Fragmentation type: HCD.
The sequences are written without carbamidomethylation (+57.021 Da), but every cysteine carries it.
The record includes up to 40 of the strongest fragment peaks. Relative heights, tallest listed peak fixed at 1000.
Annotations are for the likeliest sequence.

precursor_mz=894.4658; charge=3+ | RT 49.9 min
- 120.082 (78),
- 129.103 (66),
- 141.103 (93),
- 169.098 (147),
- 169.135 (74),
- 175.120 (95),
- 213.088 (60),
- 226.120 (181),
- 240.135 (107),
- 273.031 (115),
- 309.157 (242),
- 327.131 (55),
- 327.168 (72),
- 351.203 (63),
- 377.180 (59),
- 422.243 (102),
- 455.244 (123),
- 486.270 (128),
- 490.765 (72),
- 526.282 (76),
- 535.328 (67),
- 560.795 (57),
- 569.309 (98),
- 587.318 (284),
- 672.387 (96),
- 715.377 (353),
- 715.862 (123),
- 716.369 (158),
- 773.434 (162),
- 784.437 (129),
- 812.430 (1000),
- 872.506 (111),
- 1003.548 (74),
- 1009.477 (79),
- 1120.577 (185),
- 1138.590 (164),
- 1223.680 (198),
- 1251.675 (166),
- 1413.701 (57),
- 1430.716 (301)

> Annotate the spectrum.
120.082 immonium F | 129.103 y1-H2O | 141.103 int(PA-CO) | 169.098 int(PA) | 213.088 int(PD) | 226.120 int(PQ) | 240.135 int(PAA) | 309.157 int(TPQ-H2O) | 327.131 int(PDN) | 327.168 int(TPQ) | 422.243 y3 | 455.244 b8^2+ | 486.270 b4 | 490.765 b9^2+ | 526.282 b10^2+ | 535.328 y4 | 560.795 b11-H2O^2+ | 569.309 b5-H2O | 587.318 b5 | 672.387 y5 | 715.862 y12^2+ | 716.369 y12^2+ M+1 | 773.434 y6 | 784.437 a7 | 812.430 b7 | 872.506 y7 | 1003.548 y8 | 1120.577 b11-H2O | 1138.590 b11 | 1223.680 a12 | 1251.675 b12 | 1413.701 y12-NH3 | 1430.716 y12

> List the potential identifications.
RSLETPQPAASLPDNTMVTHLFQK
ID confidence: 99%

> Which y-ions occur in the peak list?
y3, y4, y5, y6, y7, y8 and y12.

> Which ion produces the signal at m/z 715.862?
m/z: 715.862 | Ion: y12^2+ | Description: the last 12 residues (PDNTMVTHLFQK), charge 2+

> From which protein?
Serine/threonine-protein phosphatase 6 regulatory subunit 2 (PPP6R2, O75170), residues 426 to 449.